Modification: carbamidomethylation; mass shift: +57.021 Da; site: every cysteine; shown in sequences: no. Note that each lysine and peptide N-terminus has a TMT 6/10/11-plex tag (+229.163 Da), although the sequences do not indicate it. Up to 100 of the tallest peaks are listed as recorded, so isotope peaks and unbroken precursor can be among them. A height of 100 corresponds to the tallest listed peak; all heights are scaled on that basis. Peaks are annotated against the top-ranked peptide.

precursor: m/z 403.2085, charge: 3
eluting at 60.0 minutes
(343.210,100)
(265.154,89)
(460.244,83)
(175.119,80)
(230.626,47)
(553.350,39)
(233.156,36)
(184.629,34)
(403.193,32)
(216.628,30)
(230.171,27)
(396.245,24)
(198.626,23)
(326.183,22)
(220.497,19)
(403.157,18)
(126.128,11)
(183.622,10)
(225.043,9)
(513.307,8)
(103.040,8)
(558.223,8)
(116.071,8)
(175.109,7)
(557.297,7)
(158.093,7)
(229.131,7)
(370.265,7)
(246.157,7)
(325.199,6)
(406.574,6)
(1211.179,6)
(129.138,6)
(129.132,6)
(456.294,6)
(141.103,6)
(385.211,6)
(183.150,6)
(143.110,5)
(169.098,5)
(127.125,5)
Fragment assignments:
175.119  y1
246.157  y2
343.210  y3
456.294  y4
553.350  y5
558.223  b2
158.093  y1-17
229.131  y2-17
325.199  y3-18
326.183  y3-17
460.244  b2-98
557.297  b3-98
141.103  int. PA-28
169.098  int. PA
230.171  cleaved tag
126.128  reporter ion
127.125  reporter ion
129.132  reporter ion
129.138  reporter ion
Ranked matches:
1. M(ox)T(ph)PPLPAR: confident, 99%
Molecular formula: C47[13C]4H88N12[15N]O16PS | Theoretical neutral mass: 1206.6035 Da | Precursor error: +0.2 ppm | Backbone bonds with an ion: 6 of 7 | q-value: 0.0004 | From protein: Glial fibrillary acidic protein (Gfap, P03995) | Residues: 39-46 | Organism: Mus musculus | Observed mass: 1206.604 Da | Order not shown by the fragments: M1-T2

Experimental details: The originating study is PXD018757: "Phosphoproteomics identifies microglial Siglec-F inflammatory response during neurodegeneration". The biological source of the sample is Mus musculus. Sample conditions: method: TMT labelled, phosphopeptide enrichment, LC-MS/MS. The digestion used trypsin. Fragmentation was carried out by HCD.